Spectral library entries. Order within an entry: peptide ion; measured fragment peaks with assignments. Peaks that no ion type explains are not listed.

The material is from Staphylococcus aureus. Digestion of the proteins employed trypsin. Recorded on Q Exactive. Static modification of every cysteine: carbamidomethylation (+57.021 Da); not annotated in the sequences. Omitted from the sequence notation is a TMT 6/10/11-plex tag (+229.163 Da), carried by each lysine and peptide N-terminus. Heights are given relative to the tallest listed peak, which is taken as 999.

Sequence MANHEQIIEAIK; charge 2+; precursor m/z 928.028
<peaks>
- 110.072	193 imm H
- 230.170	999 tag ion
- 333.215	81 a1
- 361.210	171 b1
- 376.275	739 y1
- 432.248	166 b2
- 489.360	176 y2
- 546.290	226 b3
- 560.396	264 y3
- 655.351	119 a4
- 683.349	198 b4
- 689.439	161 y4
- 802.523	204 y5
- 812.391	211 b5
- 915.606	85 y6
- 940.450	302 b6
- 1043.665	74 y7
- 1053.533	150 b7
- 1166.621	79 b8
- 1172.704	58 y8
- 1295.665	113 b9
- 1366.697	67 b10
</peaks>
Estimated confidence: 0.99

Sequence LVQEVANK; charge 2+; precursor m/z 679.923
<peaks>
- 228.134	29 int(VQ)
- 230.170	999 tag ion
- 315.259	297 a1
- 343.254	663 b1
- 357.177	46 int(VQE)
- 376.275	221 y1
- 414.327	99 a2
- 442.322	412 b2
- 473.292	37 y2-17
- 490.318	245 y2
- 542.386	47 a3
- 561.355	399 y3
- 570.381	242 b3
- 660.424	284 y4
- 670.919	51 parent-18(2+)
- 699.423	455 b4
- 770.497	60 a5
- 771.452	33 y5-18
- 789.466	222 y5
- 798.492	303 b5
- 869.528	180 b6
- 899.514	38 y6-18
- 900.499	106 y6-17
- 917.525	311 y6
- 983.572	103 b7
- 999.568	25 y7-17
- 1016.593	334 y7
</peaks>
Estimated confidence: 0.99

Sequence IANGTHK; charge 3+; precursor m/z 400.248
<peaks>
- 110.071	964 imm H
- 230.170	606 tag ion
- 239.114	25 int(TH)
- 315.259	148 a1
- 343.254	319 b1
- 359.249	26 y1-17
- 376.275	999 y1
- 386.296	34 a2
- 414.291	425 b2
- 495.323	65 y2-18
- 500.338	45 a3
- 513.334	999 y2
- 528.334	310 b3
- 557.360	77 a4
- 585.355	390 b4
- 596.371	27 y3-18
- 614.381	93 y3
- 658.407	191 a5
- 668.392	108 b5-18
- 671.403	64 y4
- 686.402	180 b5
- 785.445	33 y5
- 856.483	52 y6
</peaks>
Estimated confidence: 0.99

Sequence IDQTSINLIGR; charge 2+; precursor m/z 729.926
<peaks>
- 112.087	129 imm R-17
- 158.092	170 y1-17
- 175.119	652 y1
- 215.114	100 y2-17
- 228.134	119 int(IN)
- 230.170	999 tag ion
- 232.140	149 y2
- 315.259	299 a1
- 343.254	268 b1
- 458.281	715 b2
- 555.324	85 y5-17
- 572.351	92 y5
- 586.339	167 b3
- 687.387	175 b4
- 756.408	309 b5-18
- 772.467	149 y7
- 774.418	411 b5
- 869.492	151 b6-18
- 873.514	185 y8
- 887.502	239 b6
- 983.561	97 y9-18
- 1114.629	267 b8
- 1116.599	639 y10
</peaks>
Estimated confidence: 0.99

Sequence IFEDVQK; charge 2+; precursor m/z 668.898
<peaks>
- 120.081	25 imm F
- 230.170	999 tag ion
- 315.259	313 a1
- 343.254	396 b1
- 376.275	293 y1
- 392.145	46 int(FED)
- 462.327	36 a2
- 486.325	17 y2-18
- 487.307	44 y2-17
- 490.322	142 b2
- 504.334	235 y2
- 591.370	50 a3
- 603.402	405 y3
- 619.364	151 b3
- 718.428	170 y4
- 734.391	623 b4
- 805.464	34 a5
- 829.460	23 y5-18
- 833.459	167 b5
- 847.471	146 y5
- 933.524	36 a6
- 961.518	141 b6
- 994.539	432 y6
</peaks>
Estimated confidence: 0.99